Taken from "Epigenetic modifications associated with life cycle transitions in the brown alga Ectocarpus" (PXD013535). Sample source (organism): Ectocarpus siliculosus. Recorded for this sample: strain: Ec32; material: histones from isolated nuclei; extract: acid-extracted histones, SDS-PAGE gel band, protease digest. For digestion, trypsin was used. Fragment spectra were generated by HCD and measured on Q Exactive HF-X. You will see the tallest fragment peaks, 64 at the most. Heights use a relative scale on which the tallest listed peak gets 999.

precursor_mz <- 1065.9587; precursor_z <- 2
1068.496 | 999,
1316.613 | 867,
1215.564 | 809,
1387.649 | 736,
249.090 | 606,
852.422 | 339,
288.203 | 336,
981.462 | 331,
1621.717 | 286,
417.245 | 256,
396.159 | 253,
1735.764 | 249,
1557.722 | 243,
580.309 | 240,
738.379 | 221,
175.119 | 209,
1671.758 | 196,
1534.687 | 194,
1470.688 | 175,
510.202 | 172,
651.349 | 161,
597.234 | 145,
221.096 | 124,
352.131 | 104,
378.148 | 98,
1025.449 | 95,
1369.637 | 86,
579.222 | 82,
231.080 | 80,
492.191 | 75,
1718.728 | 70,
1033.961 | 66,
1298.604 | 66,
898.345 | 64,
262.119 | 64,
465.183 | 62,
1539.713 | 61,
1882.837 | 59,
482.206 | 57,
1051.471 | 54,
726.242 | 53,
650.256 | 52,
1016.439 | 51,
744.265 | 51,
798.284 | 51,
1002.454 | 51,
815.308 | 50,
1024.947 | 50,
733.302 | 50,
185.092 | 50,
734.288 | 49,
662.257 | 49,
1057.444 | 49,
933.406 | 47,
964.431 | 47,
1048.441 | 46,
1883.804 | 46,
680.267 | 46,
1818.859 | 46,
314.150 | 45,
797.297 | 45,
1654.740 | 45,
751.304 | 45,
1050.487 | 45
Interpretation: M(ox)TFNSM(ox)ATFSENSAYELR, 0.99
Mods: oxidation on M1 and oxidation on M6 | Molecular formula: C90H135N23O33S2 | Mass error: -0.3 ppm | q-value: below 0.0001 | Taxon: Ectocarpus siliculosus
Fragment assignments: 175.119 is y1, 288.203 is y2, 417.245 is y3, 580.309 is y4, 651.349 is y5, 738.379 is y6, 852.422 is y7, 981.462 is y8, 1068.496 is y9, 1215.564 is y10, 1316.613 is y11, 1387.649 is y12, 1534.687 is y13, 1621.717 is y14, 1735.764 is y15, 1882.837 is y16, 249.090 is b2, 396.159 is b3, 510.202 is b4, 597.234 is b5, 744.265 is b6, 815.308 is b7, 964.431 is y8-NH3, 1050.487 is y9-H2O, 1051.471 is y9-NH3, 1298.604 is y11-H2O, 1369.637 is y12-H2O, 1470.688 is y13-CH4SO, 1557.722 is y14-CH4SO, 1671.758 is y15-CH4SO, 1718.728 is y15-NH3, 933.406 is y16-NH3++, 185.092 is b2-CH4SO, 231.080 is b2-H2O, 378.148 is b3-H2O, 492.191 is b4-H2O, 579.222 is b5-H2O, 680.267 is b6-CH4SO, 751.304 is b7-CH4SO, 797.297 is b7-H2O, 798.284 is b7-NH3, 898.345 is b8-H2O, 221.096 is a2, 482.206 is a4, 1033.961 is p-CH4SO++, 1057.444 is p-NH3++, 262.119 is internal FN